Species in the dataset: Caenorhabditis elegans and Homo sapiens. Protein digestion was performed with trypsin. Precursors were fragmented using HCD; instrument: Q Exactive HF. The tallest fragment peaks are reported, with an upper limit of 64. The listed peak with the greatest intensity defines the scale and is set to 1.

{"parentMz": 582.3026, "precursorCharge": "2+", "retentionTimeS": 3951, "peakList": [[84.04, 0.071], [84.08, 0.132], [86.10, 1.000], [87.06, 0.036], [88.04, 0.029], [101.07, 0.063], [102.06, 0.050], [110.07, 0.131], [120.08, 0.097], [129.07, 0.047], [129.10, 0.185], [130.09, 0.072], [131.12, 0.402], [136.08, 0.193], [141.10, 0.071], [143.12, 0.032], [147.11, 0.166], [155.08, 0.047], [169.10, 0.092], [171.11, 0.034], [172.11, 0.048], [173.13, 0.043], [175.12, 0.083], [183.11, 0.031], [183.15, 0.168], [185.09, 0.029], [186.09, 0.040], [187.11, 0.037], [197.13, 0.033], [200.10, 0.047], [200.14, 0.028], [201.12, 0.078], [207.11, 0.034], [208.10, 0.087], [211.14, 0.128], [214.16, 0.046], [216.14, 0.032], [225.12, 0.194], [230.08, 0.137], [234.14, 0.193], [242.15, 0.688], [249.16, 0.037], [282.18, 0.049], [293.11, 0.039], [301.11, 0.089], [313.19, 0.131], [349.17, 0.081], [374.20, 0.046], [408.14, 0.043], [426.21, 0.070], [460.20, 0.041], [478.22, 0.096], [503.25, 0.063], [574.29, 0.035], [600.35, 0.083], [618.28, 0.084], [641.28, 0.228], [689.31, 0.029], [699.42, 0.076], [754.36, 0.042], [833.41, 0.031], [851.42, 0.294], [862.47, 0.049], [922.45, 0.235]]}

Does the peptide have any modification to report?
No reportable modification.

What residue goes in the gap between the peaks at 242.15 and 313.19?
A difference of 71.04 is observed; it matches alanine (A), residue mass 71.04.

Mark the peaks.
  147.11 y1 +K
  234.14 y2 +S
  349.17 y3 +D
  478.22 y4 +E
  641.28 y5 +Y
  754.36 y6 +I
  851.42 y7 +P
  426.21 y7++
  922.45 y8 +A
  242.15 b2 +LQ
  313.19 b3 +A
  129.10 y1-H2O
  130.09 y1-NH3
  216.14 y2-H2O
  460.20 y4-H2O
  833.41 y7-H2O
  225.12 b2-NH3
  214.16 a2
  141.10 internal-AP-CO
  169.10 internal-AP
  172.11 internal-QA-CO
  183.15 internal-PI-CO
  200.10 internal-QA
  211.14 internal-PI
  282.18 internal-API
  293.11 internal-YE
  408.14 internal-YED
  503.25 internal-PIYE
  618.28 internal-PIYED
  84.04 E-H2O immonium
  84.08 K-NH3 immonium
  86.10 L/I immonium
  88.04 D immonium
  101.07 Q immonium
  102.06 E immonium
  136.08 Y immonium

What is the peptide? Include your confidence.
LQAPIYEDSK
Conf.: 99%

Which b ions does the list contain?
b2 and b3.

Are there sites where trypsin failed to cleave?
Zero.

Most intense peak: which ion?
The m/z 86.10 peak is L/I immonium, meaning the immonium ion of leucine or isoleucine.

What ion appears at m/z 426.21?
The ion at m/z 426.21 is y7++, corresponding to the last 7 residues (PIYEDSK), charge 2+.